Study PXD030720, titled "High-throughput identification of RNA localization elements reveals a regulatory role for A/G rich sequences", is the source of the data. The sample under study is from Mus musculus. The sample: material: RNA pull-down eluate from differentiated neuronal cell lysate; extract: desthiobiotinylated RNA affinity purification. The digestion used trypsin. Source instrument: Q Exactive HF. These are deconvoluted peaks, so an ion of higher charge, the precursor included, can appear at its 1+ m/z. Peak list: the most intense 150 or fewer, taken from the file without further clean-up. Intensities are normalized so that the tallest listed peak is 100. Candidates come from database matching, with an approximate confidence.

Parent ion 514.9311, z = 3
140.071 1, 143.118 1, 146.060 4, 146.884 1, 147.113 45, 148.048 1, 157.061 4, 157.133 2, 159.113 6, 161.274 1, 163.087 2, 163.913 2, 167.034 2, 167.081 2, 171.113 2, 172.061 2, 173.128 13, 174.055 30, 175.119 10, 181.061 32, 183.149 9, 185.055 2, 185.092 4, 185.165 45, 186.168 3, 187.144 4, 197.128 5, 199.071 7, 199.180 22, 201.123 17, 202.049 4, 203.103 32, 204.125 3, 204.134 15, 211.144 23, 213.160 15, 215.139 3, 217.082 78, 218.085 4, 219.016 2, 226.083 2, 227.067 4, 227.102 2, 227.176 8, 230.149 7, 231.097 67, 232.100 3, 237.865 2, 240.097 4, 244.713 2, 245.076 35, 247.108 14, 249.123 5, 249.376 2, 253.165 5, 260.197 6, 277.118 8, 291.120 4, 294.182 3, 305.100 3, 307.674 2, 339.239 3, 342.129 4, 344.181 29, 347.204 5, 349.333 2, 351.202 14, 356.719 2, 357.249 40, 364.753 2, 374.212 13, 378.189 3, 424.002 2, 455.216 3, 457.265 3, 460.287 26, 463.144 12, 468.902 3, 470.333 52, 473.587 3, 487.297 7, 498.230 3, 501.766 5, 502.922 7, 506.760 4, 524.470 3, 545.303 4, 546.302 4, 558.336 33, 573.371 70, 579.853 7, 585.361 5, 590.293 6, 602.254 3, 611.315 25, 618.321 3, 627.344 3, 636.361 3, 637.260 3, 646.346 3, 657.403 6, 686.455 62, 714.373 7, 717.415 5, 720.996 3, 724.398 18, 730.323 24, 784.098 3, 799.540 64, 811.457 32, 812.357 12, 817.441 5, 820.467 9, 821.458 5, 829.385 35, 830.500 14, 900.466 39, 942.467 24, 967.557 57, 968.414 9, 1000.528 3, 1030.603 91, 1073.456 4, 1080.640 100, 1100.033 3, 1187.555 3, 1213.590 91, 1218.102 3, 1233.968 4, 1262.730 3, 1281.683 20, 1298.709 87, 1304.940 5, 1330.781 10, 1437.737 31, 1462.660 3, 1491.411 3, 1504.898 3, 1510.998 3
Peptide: DEW[Dioxidation]LRPEDLPIK - 90%
Elemental formula: C69H107N17O23; Matched intensity: 33%; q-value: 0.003; Organism: Mus musculus; Neutral mass: 1541.771 Da; Residues whose order the peaks leave open: none
Matched peaks: y1 at 147.11, y2 at 260.20, y3 at 357.25, y4 at 470.33, y5 at 585.36, y7 at 811.46, y8 at 967.56, y9 at 1080.64, y10 at 1298.71, y11^2 at 714.37, b2 at 245.08, b3 at 463.14, b6 at 829.39, b8 at 1073.46, y3-H2O at 339.24, y10-NH3 at 1281.68, b2-H2O at 227.07, b6-NH3 at 812.36, a2 at 217.08, int PED at 342.13, int PEDL at 455.22, int RPED at 498.23, a2 iso1 at 218.09